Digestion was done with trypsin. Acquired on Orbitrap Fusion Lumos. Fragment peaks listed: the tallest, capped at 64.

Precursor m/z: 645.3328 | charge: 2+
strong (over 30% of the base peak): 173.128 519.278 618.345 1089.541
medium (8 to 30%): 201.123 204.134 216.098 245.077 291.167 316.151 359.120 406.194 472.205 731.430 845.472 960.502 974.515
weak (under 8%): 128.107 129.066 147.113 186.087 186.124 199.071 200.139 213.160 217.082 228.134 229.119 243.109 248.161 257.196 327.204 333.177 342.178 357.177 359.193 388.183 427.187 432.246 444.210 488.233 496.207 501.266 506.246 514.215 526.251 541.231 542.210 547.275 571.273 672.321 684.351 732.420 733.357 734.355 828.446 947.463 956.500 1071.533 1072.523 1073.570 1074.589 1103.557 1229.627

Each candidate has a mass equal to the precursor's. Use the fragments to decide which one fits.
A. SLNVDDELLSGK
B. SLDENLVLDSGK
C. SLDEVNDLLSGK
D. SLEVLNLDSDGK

B.

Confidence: very high
Annotated peaks:
147.113,y1
173.128,a2
186.124,y2-H2O
200.139,internal NL-CO
201.123,b2
204.134,y2
213.160,internal LV
217.082,internal DE-CO
228.134,internal NL
229.119,internal LD
245.077,internal DE
291.167,y3
316.151,b3
327.204,internal NLV
357.177,internal ENL
359.120,internal DEN
388.183,y4-H2O
406.194,y4
427.187,b4-H2O
472.205,internal LDEN
501.266,y5-H2O
519.278,y5
541.231,b5-H2O
542.210,b5-NH3
618.345,y6
672.321,b6
731.430,y7
828.446,y8-NH3
845.472,y8
956.500,y9-H2O
974.515,y9
1071.533,y10-H2O
1072.523,y10-NH3
1089.541,y10